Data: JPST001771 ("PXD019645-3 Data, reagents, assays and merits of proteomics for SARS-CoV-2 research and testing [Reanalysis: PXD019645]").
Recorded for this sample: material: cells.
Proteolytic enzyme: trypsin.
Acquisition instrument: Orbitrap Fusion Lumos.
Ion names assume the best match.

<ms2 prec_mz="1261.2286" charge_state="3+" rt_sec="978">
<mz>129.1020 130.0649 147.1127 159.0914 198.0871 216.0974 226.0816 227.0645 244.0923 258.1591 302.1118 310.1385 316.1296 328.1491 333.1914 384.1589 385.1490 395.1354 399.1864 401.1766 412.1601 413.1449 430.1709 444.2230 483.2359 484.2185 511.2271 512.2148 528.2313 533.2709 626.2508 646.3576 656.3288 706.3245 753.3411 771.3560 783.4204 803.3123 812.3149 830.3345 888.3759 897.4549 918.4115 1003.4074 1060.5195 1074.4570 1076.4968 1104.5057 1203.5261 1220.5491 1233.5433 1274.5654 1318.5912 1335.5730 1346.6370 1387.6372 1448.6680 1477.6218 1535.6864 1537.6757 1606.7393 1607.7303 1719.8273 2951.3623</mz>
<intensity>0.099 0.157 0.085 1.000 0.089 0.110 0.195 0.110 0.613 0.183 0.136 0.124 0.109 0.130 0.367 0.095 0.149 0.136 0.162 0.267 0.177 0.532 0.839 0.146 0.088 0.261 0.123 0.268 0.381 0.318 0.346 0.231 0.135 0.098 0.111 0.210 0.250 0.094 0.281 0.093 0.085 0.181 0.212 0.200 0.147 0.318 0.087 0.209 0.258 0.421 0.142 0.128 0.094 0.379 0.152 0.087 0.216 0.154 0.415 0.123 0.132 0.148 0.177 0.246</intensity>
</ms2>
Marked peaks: [(129.1020, "y1-H2O"), (147.1127, "y1"), (159.0914, "immonium W"), (216.0974, "a2"), (226.0816, "b2-H2O"), (227.0645, "b2-NH3"), (244.0923, "b2"), (302.1118, "internal DW"), (310.1385, "internal EPT-H2O"), (316.1296, "internal WE"), (328.1491, "internal EPT"), (333.1914, "y2"), (399.1864, "internal PTEA"), (412.1601, "b3-H2O"), (413.1449, "b3-NH3"), (430.1709, "b3"), (444.2230, "y3-H2O"), (511.2271, "b4-H2O"), (512.2148, "b4-NH3"), (528.2313, "internal PTEAE"), (533.2709, "y4"), (626.2508, "b5-H2O"), (646.3576, "y5"), (656.3288, "internal PTEAEK"), (783.4204, "y6"), (812.3149, "b7-H2O"), (830.3345, "b7"), (897.4549, "y7"), (1060.5195, "y8"), (1203.5261, "y9-NH3"), (1220.5491, "y9"), (1335.5730, "y10"), (1448.6680, "y11"), (1535.6864, "y12"), (1606.7393, "y13"), (1607.7303, "y13 iso1"), (1719.8273, "y14")]
Candidates:
#1 QDWVDGEPTEAEKDFWELASLDC[Carbamidomethyl]YNHLAEWK (99%)
Precursor error: -1.0 ppm
Matched intensity: 70%
Bonds covered: 16 of 30
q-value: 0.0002
Order not fixed by the main ion series: Q1-D2, V4-E7, P8-E17, A28-E29